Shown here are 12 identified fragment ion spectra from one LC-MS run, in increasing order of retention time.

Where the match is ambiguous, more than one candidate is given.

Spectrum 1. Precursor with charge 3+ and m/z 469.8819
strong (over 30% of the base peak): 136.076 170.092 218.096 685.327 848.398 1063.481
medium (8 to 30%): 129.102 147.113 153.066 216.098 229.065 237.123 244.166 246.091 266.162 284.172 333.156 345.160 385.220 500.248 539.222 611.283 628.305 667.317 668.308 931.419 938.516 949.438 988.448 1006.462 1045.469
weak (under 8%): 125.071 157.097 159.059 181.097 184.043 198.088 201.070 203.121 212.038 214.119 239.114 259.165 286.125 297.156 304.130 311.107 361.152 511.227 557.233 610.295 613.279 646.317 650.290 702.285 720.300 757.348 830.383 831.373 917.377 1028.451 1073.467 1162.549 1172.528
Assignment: NMVGGTYGQDTHK, 0.99
Order not shown by the fragments: N1-M2
Fragment ions: 147.113 -> y1, 284.172 -> y2, 385.220 -> y3, 500.248 -> y4, 628.305 -> y5, 685.327 -> y6, 848.398 -> y7, 949.438 -> y8, 1006.462 -> y9, 1063.481 -> y10, 1162.549 -> y11, 246.091 -> b2, 345.160 -> b3, 129.102 -> y1-H2O, 266.162 -> y2-H2O, 610.295 -> y5-H2O, 611.283 -> y5-NH3, 667.317 -> y6-H2O, 830.383 -> y7-H2O, 988.448 -> y9-H2O, 1045.469 -> y10-H2O, 229.065 -> b2-NH3, 218.096 -> a2, 157.097 -> internal-VG, 198.088 -> internal-GGT-H2O, 214.119 -> internal-VGG, 216.098 -> internal-GGT, 239.114 -> internal-TH, 136.076 -> imm Y

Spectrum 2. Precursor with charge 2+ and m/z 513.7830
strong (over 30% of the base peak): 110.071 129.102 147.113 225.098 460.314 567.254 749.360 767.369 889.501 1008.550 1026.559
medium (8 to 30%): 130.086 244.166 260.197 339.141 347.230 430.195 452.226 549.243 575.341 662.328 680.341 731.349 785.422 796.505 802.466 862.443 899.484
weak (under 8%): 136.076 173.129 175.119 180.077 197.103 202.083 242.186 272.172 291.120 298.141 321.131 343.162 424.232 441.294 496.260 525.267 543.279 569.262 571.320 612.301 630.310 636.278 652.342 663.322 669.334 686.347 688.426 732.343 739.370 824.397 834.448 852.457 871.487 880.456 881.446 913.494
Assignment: HSNIDLSLK, 0.99
Protein: Vitellinogen open beta-sheet domain-containing protein (g.21242, A0A1B6GA61) | Position in protein: 195-203 | Order not shown by the fragments: none
Fragment ions: 147.113 -> y1, 260.197 -> y2, 347.230 -> y3, 460.314 -> y4, 575.341 -> y5, 688.426 -> y6, 802.466 -> y7, 889.501 -> y8, 225.098 -> b2, 339.141 -> b3, 452.226 -> b4, 567.254 -> b5, 680.341 -> b6, 767.369 -> b7, 880.456 -> b8, 129.102 -> y1-H2O, 130.086 -> y1-NH3, 242.186 -> y2-H2O, 871.487 -> y8-H2O, 321.131 -> b3-H2O, 549.243 -> b5-H2O, 662.328 -> b6-H2O, 749.360 -> b7-H2O, 862.443 -> b8-H2O, 197.103 -> a2, 424.232 -> a4, 652.342 -> a6, 739.370 -> a7, 852.457 -> a8, 1026.559 -> precursor, 202.083 -> internal-SN, 343.162 -> internal-NID, 430.195 -> internal-SNID, 110.071 -> imm H

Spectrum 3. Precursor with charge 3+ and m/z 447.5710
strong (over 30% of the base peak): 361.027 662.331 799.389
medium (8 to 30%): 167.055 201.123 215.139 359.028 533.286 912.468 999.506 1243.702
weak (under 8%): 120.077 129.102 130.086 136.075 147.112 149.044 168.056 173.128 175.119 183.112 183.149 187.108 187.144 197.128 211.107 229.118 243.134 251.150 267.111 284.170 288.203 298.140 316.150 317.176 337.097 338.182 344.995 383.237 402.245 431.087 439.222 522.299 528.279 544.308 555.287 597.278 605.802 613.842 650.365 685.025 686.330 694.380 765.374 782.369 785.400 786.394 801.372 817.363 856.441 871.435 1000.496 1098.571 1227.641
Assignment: LEVSIHEMNIR, 0.99
Order not shown by the fragments: L1-E2
Fragment ions: 175.119 -> y1, 288.203 -> y2, 402.245 -> y3, 533.286 -> y4, 662.331 -> y5, 799.389 -> y6, 912.468 -> y7, 999.506 -> y8, 1098.571 -> y9, 243.134 -> b2, 782.369 -> y6-NH3, 605.802 -> y10-NH3++, 215.139 -> a2, 173.128 -> internal-SI-CO, 183.112 -> internal-SI-H2O, 187.108 -> internal-VS, 201.123 -> internal-SI, 211.107 -> internal-EV-H2O, 229.118 -> internal-EV, 251.150 -> internal-IH, 267.111 -> internal-HE, 298.140 -> internal-EVS-H2O, 316.150 -> internal-EVS, 338.182 -> internal-SIH

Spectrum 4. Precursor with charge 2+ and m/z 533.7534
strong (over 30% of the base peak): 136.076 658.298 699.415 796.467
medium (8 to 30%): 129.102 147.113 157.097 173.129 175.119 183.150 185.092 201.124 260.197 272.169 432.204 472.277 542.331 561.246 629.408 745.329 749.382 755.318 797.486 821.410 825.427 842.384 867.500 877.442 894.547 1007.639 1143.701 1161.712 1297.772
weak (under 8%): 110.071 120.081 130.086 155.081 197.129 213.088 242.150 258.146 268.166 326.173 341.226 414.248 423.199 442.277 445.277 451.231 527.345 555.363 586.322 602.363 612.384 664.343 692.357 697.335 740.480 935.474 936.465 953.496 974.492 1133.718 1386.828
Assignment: [-17.0265]-QLPSPEC[+57.0215]PR, 0.99
Order not shown by the fragments: Q1-L2
Fragment ions: 175.119 -> y1, 272.169 -> y2, 432.204 -> y3, 561.246 -> y4, 658.298 -> y5, 745.329 -> y6, 842.384 -> y7, 197.129 -> a2
Probably co-isolated: RLATIGKPLGPGPGAYNPDLK, 4+, precursor 534.55. Ions: 147.113 -> y1, 260.197 -> y2, 442.277 -> b4, 472.277 -> y4, 555.363 -> b5, 586.322 -> y5, 612.384 -> b6, 740.480 -> b7, 749.382 -> y6, 877.442 -> y8, 974.492 -> y9, 1007.639 -> b10, 1161.712 -> b12, 1386.828 -> b15

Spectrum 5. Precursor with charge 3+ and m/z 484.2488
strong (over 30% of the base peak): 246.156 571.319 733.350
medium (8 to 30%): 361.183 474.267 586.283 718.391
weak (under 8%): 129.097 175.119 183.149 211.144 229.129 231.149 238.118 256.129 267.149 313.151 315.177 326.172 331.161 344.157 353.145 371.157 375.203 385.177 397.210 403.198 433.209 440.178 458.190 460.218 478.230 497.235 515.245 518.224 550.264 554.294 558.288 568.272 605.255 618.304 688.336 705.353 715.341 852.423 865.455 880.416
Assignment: KSDPSAFFPLDAR, 0.99
Protein: Uncharacterized protein (g.13461, A0A1B6FSX0) | Position in protein: 156-168 | Order not shown by the fragments: K1-S2, P4-S5
Fragment ions: 175.119 -> y1, 246.156 -> y2, 361.183 -> y3, 474.267 -> y4, 571.319 -> y5, 718.391 -> y6, 865.455 -> y7, 618.304 -> y11++, 331.161 -> b3, 515.245 -> b5, 586.283 -> b6, 733.350 -> b7, 880.416 -> b8, 229.129 -> y2-NH3, 344.157 -> y3-NH3, 554.294 -> y5-NH3, 313.151 -> b3-H2O, 497.235 -> b5-H2O, 568.272 -> b6-H2O, 715.341 -> b7-H2O, 558.288 -> a6, 705.353 -> a7, 852.423 -> a8, 183.149 -> internal-PL-CO, 211.144 -> internal-PL, 238.118 -> internal-PSA-H2O, 256.129 -> internal-PSA, 326.172 -> internal-PLD, 371.157 -> internal-DPSA, 397.210 -> internal-PLDA, 403.198 -> internal-PSAF, 550.264 -> internal-PSAFF

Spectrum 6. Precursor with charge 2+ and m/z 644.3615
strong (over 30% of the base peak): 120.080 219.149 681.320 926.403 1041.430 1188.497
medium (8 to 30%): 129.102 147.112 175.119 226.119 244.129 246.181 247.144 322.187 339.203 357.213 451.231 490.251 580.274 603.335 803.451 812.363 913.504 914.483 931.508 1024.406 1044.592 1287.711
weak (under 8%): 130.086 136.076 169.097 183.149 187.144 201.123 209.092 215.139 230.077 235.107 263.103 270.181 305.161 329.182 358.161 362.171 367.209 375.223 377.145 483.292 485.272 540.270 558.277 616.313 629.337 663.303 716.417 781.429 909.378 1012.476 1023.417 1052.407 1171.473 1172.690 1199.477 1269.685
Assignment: NLSGISEVLEVK, 0.90
Order not shown by the fragments: N1-I5, E7-L9
Fragment ions: 147.112 -> y1, 246.181 -> y2, 375.223 -> y3, 716.417 -> y6, 803.451 -> y7, 485.272 -> b5, 913.504 -> b9, 129.102 -> y1-H2O, 130.086 -> y1-NH3, 357.213 -> y3-H2O, 1287.711 -> precursor
Probably co-isolated: VFDNMTEEFR, 2+, precursor 644.29. Ions: 175.119 -> y1, 247.144 -> b2, 322.187 -> y2, 362.171 -> b3, 451.231 -> y3, 580.274 -> y4, 681.320 -> y5, 812.363 -> y6, 926.403 -> y7, 1041.430 -> y8, 1188.497 -> y9

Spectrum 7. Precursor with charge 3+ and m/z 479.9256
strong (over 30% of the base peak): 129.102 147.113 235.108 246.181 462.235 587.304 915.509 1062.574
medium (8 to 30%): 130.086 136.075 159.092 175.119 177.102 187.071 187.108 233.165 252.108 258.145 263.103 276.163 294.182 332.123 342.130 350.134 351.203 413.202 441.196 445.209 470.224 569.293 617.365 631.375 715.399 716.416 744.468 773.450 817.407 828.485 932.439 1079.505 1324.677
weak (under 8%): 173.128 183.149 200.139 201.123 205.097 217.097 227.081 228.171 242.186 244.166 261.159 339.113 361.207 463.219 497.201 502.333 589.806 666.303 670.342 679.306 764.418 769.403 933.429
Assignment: IFDFSLKPEDVK, 0.99
Protein: NADP-dependent oxidoreductase domain-containing protein (g.15371, A0A1B6GJ45) | Position in protein: 342-353 | Order not shown by the fragments: P8-E9
Fragment ions: 147.113 -> y1, 246.181 -> y2, 361.207 -> y3, 587.304 -> y5, 715.399 -> y6, 828.485 -> y7, 915.509 -> y8, 1062.574 -> y9, 1324.677 -> y11, 261.159 -> b2, 129.102 -> y1-H2O, 130.086 -> y1-NH3, 228.171 -> y2-H2O, 569.293 -> y5-H2O, 233.165 -> a2, 332.123 -> internal-DFS-H2O, 342.130 -> internal-PED, 350.134 -> internal-DFS, 441.196 -> internal-PEDV, 463.219 -> internal-DFSL, 470.224 -> internal-KPED, 497.201 -> internal-FDFS

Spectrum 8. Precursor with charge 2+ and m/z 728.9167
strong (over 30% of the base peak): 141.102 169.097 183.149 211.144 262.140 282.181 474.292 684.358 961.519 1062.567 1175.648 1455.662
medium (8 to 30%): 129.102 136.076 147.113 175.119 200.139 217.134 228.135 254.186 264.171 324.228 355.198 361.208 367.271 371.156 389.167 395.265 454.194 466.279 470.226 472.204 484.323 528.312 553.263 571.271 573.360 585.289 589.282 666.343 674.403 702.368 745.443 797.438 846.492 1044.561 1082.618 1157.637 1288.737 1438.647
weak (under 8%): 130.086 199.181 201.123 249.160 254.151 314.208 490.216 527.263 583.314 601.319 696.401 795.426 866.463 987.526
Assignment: APILTDTATVLVDK, 0.99
Protein: Letm1 RBD domain-containing protein (g.16804, A0A1B6F424) | Position in protein: 312-325 | Order not shown by the fragments: A1-P2
Fragment ions: 147.113 -> y1, 262.140 -> y2, 361.208 -> y3, 474.292 -> y4, 573.360 -> y5, 674.403 -> y6, 745.443 -> y7, 846.492 -> y8, 961.519 -> y9, 1062.567 -> y10, 1175.648 -> y11, 1288.737 -> y12, 169.097 -> b2, 282.181 -> b3, 395.265 -> b4, 129.102 -> y1-H2O, 130.086 -> y1-NH3, 1044.561 -> y10-H2O, 1157.637 -> y11-H2O, 264.171 -> b3-H2O, 866.463 -> b9-H2O, 141.102 -> a2, 254.186 -> a3, 367.271 -> a4, 183.149 -> internal-PI-CO, 201.123 -> internal-TV, 211.144 -> internal-PI, 314.208 -> internal-TVL, 324.228 -> internal-PIL, 389.167 -> internal-TDTA

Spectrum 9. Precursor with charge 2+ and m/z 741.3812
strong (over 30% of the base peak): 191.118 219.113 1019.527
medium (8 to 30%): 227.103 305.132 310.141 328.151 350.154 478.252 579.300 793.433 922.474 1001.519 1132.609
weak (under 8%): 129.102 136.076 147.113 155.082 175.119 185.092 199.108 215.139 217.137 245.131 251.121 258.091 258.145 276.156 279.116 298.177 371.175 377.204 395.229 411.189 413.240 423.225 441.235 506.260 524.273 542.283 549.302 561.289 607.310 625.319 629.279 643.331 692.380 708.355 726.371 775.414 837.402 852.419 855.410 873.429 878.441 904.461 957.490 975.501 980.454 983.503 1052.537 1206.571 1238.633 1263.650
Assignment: AFMLPETITTTEK, 0.99
Protein: Letm1 RBD domain-containing protein (g.16804, A0A1B6F424) | Position in protein: 231-243 | Order not shown by the fragments: A1-F2
Fragment ions: 147.113 -> y1, 276.156 -> y2, 377.204 -> y3, 478.252 -> y4, 579.300 -> y5, 692.380 -> y6, 793.433 -> y7, 922.474 -> y8, 1019.527 -> y9, 1132.609 -> y10, 1263.650 -> y11, 219.113 -> b2, 350.154 -> b3, 129.102 -> y1-H2O, 258.145 -> y2-H2O, 561.289 -> y5-H2O, 775.414 -> y7-H2O, 904.461 -> y8-H2O, 1001.519 -> y9-H2O, 542.283 -> b5-H2O, 191.118 -> a2, 199.108 -> internal-PE-CO, 215.139 -> internal-TI, 217.137 -> internal-ML-CO, 227.103 -> internal-PE, 245.131 -> internal-ML, 251.121 -> internal-FM-CO, 279.116 -> internal-FM, 310.141 -> internal-PET-H2O, 328.151 -> internal-PET, 441.235 -> internal-LPET, 643.331 -> internal-PETITT

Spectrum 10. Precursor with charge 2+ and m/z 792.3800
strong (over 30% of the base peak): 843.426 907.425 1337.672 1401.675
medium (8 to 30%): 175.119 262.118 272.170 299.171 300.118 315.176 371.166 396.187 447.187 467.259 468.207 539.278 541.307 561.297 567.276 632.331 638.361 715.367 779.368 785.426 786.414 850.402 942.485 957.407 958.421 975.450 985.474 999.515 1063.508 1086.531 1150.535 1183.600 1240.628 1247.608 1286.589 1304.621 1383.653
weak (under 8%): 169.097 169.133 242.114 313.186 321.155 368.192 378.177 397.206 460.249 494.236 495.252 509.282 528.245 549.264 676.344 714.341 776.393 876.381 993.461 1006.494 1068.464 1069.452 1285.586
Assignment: NALSLQGGWEMYSK, 0.90
Protein: Rhodanese domain-containing protein (g.17090, A0A1B6GW32) | Position in protein: 168-181 | Order not shown by the fragments: N1-L3, S4-Q6, G7-E10, Y12-K14
Fragment ions: 397.206 -> y3, 528.245 -> y4, 957.407 -> y8, 1285.586 -> y11, 299.171 -> b3, 368.192 -> b4-H2O, 1286.589 -> y11 isotope

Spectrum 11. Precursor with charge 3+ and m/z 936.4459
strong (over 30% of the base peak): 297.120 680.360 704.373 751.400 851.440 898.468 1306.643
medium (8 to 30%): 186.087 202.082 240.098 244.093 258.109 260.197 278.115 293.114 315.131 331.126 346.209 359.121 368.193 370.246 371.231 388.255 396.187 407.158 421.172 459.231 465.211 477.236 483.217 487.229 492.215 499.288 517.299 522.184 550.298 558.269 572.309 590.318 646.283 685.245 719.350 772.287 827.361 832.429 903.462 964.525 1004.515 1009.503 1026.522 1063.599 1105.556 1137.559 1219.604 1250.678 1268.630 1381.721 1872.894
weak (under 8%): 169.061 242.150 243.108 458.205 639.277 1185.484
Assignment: EGQVSYYNEDIQLNQQFAYEQIK, 0.99
Protein: Hemocyanin/hexamerin middle domain-containing protein (g.21749, A0A1B6FNL6) | Position in protein: 232-254 | Order not shown by the fragments: E1-Q3, V4-Y7, N8-D10, I11-Q12, N14-Q15, I22-K23
Fragment ions: 260.197 -> y2, 388.255 -> y3, 517.299 -> y4, 680.360 -> y5, 751.400 -> y6, 898.468 -> y7, 1026.522 -> y8, 1268.630 -> y10, 1381.721 -> y11, 315.131 -> b3, 827.361 -> b7, 1185.484 -> b10, 370.246 -> y3-H2O, 371.231 -> y3-NH3, 499.288 -> y4-H2O, 1009.503 -> y8-NH3, 1137.559 -> y9-NH3, 169.061 -> b2-H2O, 297.120 -> b3-H2O, 396.187 -> b4-H2O, 483.217 -> b5-H2O, 646.283 -> b6-H2O, 359.121 -> internal-NED, 407.158 -> internal-YNE, 421.172 -> internal-YEQ, 522.184 -> internal-YNED

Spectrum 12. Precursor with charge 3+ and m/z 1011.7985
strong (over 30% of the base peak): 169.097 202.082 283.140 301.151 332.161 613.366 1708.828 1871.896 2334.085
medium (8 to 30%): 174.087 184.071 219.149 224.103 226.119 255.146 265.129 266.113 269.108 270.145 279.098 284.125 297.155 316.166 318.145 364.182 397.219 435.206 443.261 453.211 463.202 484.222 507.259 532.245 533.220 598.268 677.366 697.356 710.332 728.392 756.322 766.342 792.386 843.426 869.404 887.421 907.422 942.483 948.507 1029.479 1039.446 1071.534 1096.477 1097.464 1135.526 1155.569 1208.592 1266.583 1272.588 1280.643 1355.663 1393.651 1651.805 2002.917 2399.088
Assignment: NSVFSTPAYMYGPAQFHEVDDGIGGM[+15.9949]VK, 0.90
Protein: DJ-1/PfpI domain-containing protein (g.25156, A0A1B6FG62) | Position in protein: 117-144 | Order not shown by the fragments: N1-S2, F4-Q15, E18-V19, G22-I23, G24-K28
Fragment ions: 507.259 -> y5, 677.366 -> y7, 792.386 -> y8, 907.422 -> y9, 1135.526 -> y11, 1272.588 -> y12, 710.332 -> y13++, 202.082 -> b2, 301.151 -> b3, 443.261 -> y5-CH4SO, 613.366 -> y7-CH4SO, 728.392 -> y8-CH4SO, 843.426 -> y9-CH4SO, 942.483 -> y10-CH4SO, 1071.534 -> y11-CH4SO, 1208.592 -> y12-CH4SO, 1355.663 -> y13-CH4SO, 1651.805 -> y16-CH4SO, 1708.828 -> y17-CH4SO, 1871.896 -> y18-CH4SO, 2334.085 -> y22-CH4SO, 184.071 -> b2-H2O, 283.140 -> b3-H2O, 284.125 -> b3-NH3, 174.087 -> a2, 226.119 -> internal-GPA, 270.145 -> internal-TPA, 297.155 -> internal-PAQ, 318.145 -> internal-YGP, 332.161 -> internal-PAY, 463.202 -> internal-PAYM

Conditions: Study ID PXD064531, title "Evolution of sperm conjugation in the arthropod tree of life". Recorded for this sample: organism: Cuerna striata; material: spermatostyles (pooled from several males); extract: SDS-PAGE gel slice, in-gel tryptic digest; fraction: gel slice 2. The peptides come from proteins digested with trypsin. Acquisition was done on Orbitrap Fusion Lumos.